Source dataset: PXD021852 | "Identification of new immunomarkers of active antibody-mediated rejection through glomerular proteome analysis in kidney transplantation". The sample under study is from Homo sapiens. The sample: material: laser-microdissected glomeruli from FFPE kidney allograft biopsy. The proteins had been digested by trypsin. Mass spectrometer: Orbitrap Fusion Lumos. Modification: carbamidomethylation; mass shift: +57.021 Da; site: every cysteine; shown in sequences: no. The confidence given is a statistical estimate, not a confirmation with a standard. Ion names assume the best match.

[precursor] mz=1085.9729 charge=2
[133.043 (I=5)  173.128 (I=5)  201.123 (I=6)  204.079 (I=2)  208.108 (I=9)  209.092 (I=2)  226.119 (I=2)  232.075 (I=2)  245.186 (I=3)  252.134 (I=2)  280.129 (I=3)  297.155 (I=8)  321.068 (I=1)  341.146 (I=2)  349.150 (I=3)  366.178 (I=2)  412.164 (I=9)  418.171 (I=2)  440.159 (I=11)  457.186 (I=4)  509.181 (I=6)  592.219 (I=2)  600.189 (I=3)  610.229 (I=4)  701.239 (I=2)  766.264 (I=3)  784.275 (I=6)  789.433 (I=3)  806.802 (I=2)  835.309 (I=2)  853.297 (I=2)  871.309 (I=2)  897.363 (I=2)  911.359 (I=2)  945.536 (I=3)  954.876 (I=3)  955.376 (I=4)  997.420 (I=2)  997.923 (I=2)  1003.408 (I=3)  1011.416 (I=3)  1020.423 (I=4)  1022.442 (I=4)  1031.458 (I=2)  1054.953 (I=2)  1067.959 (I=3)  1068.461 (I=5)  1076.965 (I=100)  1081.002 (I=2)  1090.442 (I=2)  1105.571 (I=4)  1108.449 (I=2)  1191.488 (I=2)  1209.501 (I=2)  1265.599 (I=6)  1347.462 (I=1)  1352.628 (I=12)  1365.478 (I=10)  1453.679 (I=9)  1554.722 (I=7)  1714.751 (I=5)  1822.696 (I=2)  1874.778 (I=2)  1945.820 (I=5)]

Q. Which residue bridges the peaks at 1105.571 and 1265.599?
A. The distance between the peaks is 160.028, which fits the residue mass of cysteine (C) with carbamidomethylation, 160.031.

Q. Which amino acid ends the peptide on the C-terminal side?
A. L/I, that is, leucine or isoleucine.

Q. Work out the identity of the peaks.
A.
y2 +LL 245.19
y8 789.43
y9 +R 945.54
y10 +C 1105.57
y11 +C 1265.60
y12 +S 1352.63
y13 +T 1453.68
y14 +T 1554.72
y15 +C 1714.75
y16 +C 1874.78
y17 +A 1945.82
b2 +QP 226.12
b3 +A 297.16
b4 +C 457.19
b18 2+ 1020.42
b2-H2O 208.11
b2-NH3 209.09
b3-NH3 280.13
b4-NH3 440.16
b5-NH3 600.19
b6-NH3 701.24
b11-NH3 1365.48
b16-NH3 1822.70
b16-H2O 2+ 911.36
b17-H2O 2+ 954.88
b17-NH3 2+ 955.38
b18-H2O 2+ 1011.42
parent-H2O 2+ 1076.97
internal SL-CO 173.13
internal SL 201.12
internal AC-CO 204.08
internal AC 232.08
internal CC 321.07
Imm-C(cam) 133.04

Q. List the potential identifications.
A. QPACCTTSCCRPSSSVSLL (99%)